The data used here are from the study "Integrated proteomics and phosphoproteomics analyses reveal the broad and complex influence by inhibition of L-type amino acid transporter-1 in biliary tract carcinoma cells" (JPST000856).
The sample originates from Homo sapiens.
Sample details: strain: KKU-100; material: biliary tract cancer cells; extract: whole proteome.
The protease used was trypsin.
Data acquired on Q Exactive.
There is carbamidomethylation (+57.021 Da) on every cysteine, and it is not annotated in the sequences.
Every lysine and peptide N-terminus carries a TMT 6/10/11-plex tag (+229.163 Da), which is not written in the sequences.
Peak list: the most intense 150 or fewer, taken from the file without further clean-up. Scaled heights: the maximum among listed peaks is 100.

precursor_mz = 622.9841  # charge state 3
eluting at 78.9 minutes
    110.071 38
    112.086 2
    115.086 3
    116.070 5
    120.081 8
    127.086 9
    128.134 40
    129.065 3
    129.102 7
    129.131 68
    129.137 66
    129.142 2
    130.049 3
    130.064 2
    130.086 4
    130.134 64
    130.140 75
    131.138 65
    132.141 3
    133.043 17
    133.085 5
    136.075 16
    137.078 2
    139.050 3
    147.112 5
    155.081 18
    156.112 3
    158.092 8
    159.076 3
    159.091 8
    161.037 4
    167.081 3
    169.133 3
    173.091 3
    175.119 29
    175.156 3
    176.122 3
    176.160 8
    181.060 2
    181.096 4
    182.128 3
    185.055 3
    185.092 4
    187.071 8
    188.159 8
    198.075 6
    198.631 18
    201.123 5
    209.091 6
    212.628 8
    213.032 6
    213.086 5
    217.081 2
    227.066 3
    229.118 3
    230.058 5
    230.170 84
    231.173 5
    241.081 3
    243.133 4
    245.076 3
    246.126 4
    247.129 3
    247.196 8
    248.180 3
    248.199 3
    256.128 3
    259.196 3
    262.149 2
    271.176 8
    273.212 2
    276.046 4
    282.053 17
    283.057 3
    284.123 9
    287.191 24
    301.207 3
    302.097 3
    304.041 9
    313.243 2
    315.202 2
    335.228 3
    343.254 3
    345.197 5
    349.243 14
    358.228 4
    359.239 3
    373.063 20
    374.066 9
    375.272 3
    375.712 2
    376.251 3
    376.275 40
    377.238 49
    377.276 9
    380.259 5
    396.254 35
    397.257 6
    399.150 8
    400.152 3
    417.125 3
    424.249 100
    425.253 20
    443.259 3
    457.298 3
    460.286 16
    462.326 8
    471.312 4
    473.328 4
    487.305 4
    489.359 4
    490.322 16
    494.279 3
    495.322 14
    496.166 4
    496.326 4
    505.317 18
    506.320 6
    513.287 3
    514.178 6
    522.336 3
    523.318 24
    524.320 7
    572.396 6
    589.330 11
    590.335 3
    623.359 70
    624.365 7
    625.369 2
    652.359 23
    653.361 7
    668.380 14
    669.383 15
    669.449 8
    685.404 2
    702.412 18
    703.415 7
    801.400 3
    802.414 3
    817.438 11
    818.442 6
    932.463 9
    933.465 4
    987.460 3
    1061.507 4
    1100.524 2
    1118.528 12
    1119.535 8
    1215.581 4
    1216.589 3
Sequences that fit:
* GHVEPGEDDLETALR, 0.99
PTMs: only the fixed ones; Molecular formula: C76[13C]4H128N21[15N]O29; Monoisotopic mass: 1865.9322 Da; Cleavages seen: 13 of 14; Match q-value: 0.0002; From protein: Bis(5'-nucleosyl)-tetraphosphatase [asymmetrical] (NUDT2, P50583); Protein's organism: Homo sapiens; Observed mass: 1865.930 Da
Fragment matches:
110.071: imm H
112.086: imm R-NH3
127.086: int PG-CO
128.134: reporter ion
129.131: reporter ion
129.137: reporter ion
129.142: reporter ion
130.134: reporter ion
130.140: reporter ion
131.138: reporter ion
132.141: reporter ion iso1
155.081: int PG
158.092: y1-NH3
159.076: int GE-CO
173.091: int TA
175.119: y1
176.122: y1 iso1
187.071: int GE
201.123: int VE-CO
212.628: b2++
217.081: int ED-CO
227.066: int ED-H2O
229.118: int VE
230.170: cleaved tag
231.173: cleaved tag iso1
243.133: int LE
245.076: int ED
259.196: a1
271.176: y2-NH3
284.123: int EPG
287.191: b1
302.097: int GED
359.239: y3
396.254: a2
397.257: a2 iso1
399.150: int PGED
400.152: int PGED iso1
417.125: int GEDD
424.249: b2
425.253: b2 iso1
443.259: y4-NH3
460.286: y4
495.322: a3
496.326: a3 iso1
514.178: int PGEDD
523.318: b3
524.320: b3 iso1
589.330: y5
590.335: y5 iso1
624.365: a4
625.369: a4 iso1
652.359: b4
653.361: b4 iso1
702.412: y6
703.415: y6 iso1
817.438: y7
818.442: y7 iso1
932.463: y8
933.465: y8 iso1
1061.507: y9
1100.524: y10-H2O
1118.528: y10
1119.535: y10 iso1
1215.581: y11
1216.589: y11 iso1